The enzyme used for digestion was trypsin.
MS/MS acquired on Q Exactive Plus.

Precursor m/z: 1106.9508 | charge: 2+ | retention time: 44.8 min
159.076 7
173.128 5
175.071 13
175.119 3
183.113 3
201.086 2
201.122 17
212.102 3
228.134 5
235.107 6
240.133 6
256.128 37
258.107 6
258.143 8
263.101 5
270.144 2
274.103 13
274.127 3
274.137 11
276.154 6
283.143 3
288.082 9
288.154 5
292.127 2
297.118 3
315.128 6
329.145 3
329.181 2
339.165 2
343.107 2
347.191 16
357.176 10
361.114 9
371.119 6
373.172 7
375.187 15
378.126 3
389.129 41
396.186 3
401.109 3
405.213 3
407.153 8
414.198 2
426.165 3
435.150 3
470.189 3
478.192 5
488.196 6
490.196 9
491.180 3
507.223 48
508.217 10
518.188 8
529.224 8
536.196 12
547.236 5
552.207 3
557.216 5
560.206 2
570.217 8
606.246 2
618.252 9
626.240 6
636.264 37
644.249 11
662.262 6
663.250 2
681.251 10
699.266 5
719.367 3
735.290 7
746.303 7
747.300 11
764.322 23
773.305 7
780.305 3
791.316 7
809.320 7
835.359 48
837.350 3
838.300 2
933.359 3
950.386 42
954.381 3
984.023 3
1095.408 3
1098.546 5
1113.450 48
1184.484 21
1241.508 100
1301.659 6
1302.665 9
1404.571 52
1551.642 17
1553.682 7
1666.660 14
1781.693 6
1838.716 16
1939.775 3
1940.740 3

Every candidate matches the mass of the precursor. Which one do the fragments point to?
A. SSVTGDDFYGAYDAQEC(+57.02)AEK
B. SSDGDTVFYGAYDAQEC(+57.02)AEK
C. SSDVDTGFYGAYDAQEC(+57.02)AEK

Final answer: A, SSVTGDDFYGAYDAQEC(+57.02)AEK.

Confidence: secure, 99%
Fragment annotation: y11 = 1241.508, y12 = 1404.571, y4 = 507.223, y9 = 1113.450, y7 = 835.359, y8 = 950.386, internal TGDD = 389.129, b3-H2O = 256.128, y5 = 636.264, y6 = 764.322, y10 = 1184.484, y13 = 1551.642, internal VT = 201.122, y16 = 1838.716, y3 = 347.191, b4 = 375.187, y14 = 1666.660, internal TGD = 274.103, b2 = 175.071, y6-NH3 = 747.300, b3 = 274.137, b7-H2O = 644.249, b4-H2O = 357.176, internal EC(+57.02)A = 361.114, y4-NH3 = 490.196, y5-H2O = 618.252, internal GDD = 288.082, internal GAYD = 407.153, y2-H2O = 258.143, b6-H2O = 529.224, internal VTGD = 373.172, b8-H2O = 791.316, internal TG = 159.076, y2 = 276.154, y15 = 1781.693, b7 = 662.262, internal DAQ = 315.128, internal QE = 258.107, internal AY = 235.107, internal DF = 263.101, internal VT-CO = 173.128, b6 = 547.236, internal YDAQ = 478.192, internal SVT = 288.154, y17 = 1939.775, internal GDDF = 435.150, internal AQE = 329.145, internal VT-H2O = 183.113, y8-NH3 = 933.359, internal DFY = 426.165, internal DDF = 378.126, b9-H2O = 954.381, internal SVT-H2O = 270.144, y3-H2O = 329.181, internal YGA = 292.127, b5-H2O = 414.198, internal AE = 201.086, internal EC(+57.02)A-H2O = 343.107